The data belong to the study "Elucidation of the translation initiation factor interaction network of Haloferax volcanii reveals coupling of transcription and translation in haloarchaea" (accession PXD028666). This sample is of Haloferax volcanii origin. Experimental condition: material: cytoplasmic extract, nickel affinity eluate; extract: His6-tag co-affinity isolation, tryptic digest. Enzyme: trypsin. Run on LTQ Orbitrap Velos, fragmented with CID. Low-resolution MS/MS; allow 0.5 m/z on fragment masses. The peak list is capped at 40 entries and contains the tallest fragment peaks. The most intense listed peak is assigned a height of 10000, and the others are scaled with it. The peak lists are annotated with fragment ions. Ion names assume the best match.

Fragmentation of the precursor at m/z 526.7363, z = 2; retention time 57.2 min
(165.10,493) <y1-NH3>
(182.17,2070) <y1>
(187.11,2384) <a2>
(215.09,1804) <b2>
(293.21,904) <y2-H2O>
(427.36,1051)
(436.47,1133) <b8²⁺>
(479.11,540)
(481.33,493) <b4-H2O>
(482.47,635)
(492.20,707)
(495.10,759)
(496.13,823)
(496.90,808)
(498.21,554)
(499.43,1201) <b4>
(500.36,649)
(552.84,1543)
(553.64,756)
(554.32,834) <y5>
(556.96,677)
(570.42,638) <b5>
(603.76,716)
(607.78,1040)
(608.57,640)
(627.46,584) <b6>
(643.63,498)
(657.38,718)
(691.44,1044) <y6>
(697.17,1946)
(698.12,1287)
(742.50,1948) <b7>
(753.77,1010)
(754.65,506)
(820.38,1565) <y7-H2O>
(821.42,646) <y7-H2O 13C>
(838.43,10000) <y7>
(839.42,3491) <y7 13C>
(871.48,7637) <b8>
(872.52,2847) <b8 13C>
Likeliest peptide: TLFHAGDEY
Reliability: 99%
Precursor mass error: -2.9 ppm; Share of listed intensity explained: 70%; Bonds covered: 7 of 8; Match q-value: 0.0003; Neutral mass: 1051.458 Da; Order not shown by the fragments: T1-L2